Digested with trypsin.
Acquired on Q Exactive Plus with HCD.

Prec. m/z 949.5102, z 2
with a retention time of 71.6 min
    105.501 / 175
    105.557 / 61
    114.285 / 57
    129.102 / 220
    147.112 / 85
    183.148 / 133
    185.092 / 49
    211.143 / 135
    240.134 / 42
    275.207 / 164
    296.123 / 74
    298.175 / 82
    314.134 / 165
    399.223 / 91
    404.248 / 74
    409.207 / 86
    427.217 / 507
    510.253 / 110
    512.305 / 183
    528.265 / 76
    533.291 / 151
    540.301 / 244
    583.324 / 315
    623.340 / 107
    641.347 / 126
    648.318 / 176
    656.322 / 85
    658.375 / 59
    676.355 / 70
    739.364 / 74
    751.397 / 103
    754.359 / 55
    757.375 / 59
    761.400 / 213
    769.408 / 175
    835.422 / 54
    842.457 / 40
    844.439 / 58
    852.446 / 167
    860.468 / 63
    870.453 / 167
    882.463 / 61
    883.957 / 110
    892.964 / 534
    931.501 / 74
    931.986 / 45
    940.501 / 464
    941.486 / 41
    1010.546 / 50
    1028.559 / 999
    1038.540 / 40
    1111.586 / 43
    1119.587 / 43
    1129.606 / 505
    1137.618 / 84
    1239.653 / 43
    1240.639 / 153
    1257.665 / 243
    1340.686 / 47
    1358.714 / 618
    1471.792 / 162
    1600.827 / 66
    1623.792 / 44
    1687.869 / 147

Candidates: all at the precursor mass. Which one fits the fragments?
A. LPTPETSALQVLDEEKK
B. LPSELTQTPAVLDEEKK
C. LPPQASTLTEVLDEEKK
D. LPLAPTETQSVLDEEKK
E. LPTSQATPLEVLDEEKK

B fits best. The counts of b and y ions that match are 14 for A, 27 for B, 14 for C, 14 for D and 15 for E.

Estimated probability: 99%
Fragment ions: 147.112 -> y1 | 275.207 -> y2 | 404.248 -> y3 | 533.291 -> y4 | 648.318 -> y5 | 761.400 -> y6 | 860.468 -> y7 | 931.501 -> y8 | 1028.559 -> y9 | 1129.606 -> y10 | 1257.665 -> y11 | 1358.714 -> y12 | 1471.792 -> y13 | 1600.827 -> y14 | 1687.869 -> y15 | 844.439 -> y15++ | 892.964 -> y16++ | 211.143 -> b2 | 298.175 -> b3 | 427.217 -> b4 | 540.301 -> b5 | 641.347 -> b6 | 769.408 -> b7 | 870.453 -> b8 | 1038.540 -> b10 | 1137.618 -> b11 | 1623.792 -> b15 | 129.102 -> y1-H2O | 842.457 -> y7-H2O | 1010.546 -> y9-H2O | 1111.586 -> y10-H2O | 1239.653 -> y11-H2O | 1240.639 -> y11-NH3 | 883.957 -> y16-H2O++ | 409.207 -> b4-H2O | 623.340 -> b6-H2O | 751.397 -> b7-H2O | 852.446 -> b8-H2O | 183.148 -> a2 | 399.223 -> a4 | 512.305 -> a5 | 940.501 -> precursor-H2O++ | 185.092 -> int PS | 296.123 -> int PSE-H2O | 314.134 -> int PSE | 528.265 -> int PSELT | 656.322 -> int PSELTQ